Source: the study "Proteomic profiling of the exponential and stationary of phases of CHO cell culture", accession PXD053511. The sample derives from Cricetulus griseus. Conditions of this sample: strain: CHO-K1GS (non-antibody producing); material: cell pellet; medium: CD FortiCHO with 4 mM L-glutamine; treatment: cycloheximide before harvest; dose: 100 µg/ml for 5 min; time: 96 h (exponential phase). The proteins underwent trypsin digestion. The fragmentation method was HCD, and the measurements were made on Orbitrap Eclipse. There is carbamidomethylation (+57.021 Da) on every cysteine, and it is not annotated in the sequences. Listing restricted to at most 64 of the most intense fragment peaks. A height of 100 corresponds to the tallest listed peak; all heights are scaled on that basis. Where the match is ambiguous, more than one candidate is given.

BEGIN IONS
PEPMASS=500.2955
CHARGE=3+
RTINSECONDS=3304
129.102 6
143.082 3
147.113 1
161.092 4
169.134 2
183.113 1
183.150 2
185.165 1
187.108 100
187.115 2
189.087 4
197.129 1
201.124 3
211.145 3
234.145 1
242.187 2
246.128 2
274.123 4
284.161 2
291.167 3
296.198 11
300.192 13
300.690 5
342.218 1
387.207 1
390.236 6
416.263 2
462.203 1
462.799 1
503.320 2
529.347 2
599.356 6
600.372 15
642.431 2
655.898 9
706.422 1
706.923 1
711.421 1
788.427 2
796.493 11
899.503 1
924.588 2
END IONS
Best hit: STLCLKPVPIVGSK
Estimated probability: 99%
Runners-up: none in contention
PTMs: only the fixed ones
Chemical formula: C67H119N17O19S
Calculated mass: 1497.8589 Da
Matched intensity: 82%
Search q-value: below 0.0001
Measured neutral mass: 1497.865 Da
Interpreted peaks:
ion	m/z
y1	147.113
y2	234.145
y3	291.167
y4	390.236
y5	503.320
y6	600.372
y6^2	300.690
y8	796.493
y9	924.588
y9^2	462.799
y11^2	599.356
y12^2	655.898
y13^2	706.422
b2	189.087
b4	462.203
b8	899.503
y1-18	129.102
y4-17^2	187.108
b3-18	284.161
a2	161.092
internal-PV-28	169.134
internal-PI-28	183.150
internal-PV	197.129
internal-PI	211.145
internal-LK	242.187
internal-LC-28	246.128
internal-LC	274.123
internal-LCL	387.207
y13^2 isotope	706.923